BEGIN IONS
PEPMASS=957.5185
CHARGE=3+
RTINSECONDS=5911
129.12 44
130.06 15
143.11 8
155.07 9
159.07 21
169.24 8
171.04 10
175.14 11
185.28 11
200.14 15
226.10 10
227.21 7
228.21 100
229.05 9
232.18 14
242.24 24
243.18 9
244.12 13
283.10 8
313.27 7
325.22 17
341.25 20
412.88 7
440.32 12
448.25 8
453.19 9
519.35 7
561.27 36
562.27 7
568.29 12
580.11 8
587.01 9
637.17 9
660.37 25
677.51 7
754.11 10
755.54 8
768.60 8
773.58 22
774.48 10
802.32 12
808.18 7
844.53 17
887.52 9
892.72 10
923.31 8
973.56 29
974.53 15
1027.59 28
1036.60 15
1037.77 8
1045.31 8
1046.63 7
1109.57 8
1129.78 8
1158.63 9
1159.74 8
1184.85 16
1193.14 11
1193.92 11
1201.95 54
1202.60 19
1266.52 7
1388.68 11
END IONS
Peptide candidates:
#1 INIKPQVDQWIFDDGKSIIVLSEGR, probability 99%
Mods: none
Elemental formula: C130H208N34O39
Cleavages seen: 14 of 24
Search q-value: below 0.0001
Source protein: Adenosylhomocysteinase (ahcY, A4ZHR8)
Position in protein: 372-396
Taxon: Mycolicibacterium smegmatis
Observed mass: 2869.534 Da
Fragment matches:
175.14	y1
232.18	y2
448.25	y4
561.27	y5
660.37	y6
773.58	y7
973.56	y9
1158.63	y11
580.11	y11++
1388.68	y13
768.60	y14++
1201.95	y21++
228.21	b2
341.25	b3
1036.60	b9
755.54	y7-H2O
677.51	b6-NH3
200.14	a2
313.27	a3
159.07	immonium W
562.27	y5 M+1
774.48	y7 M+1
974.53	y9 M+1
1037.77	b9 M+1
1159.74	y11 M+1

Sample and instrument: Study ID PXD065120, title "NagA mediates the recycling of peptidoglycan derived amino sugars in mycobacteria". Sample source (organism): Mycolicibacterium smegmatis. Conditions of this sample: material: whole cells; medium: Middlebrook 7H9; time: mid-exponential phase (OD600 0.8); genotype: wild type. Digestion protease: trypsin. These spectra were measured on Orbitrap Fusion. Fragment tolerance: 0.5 m/z.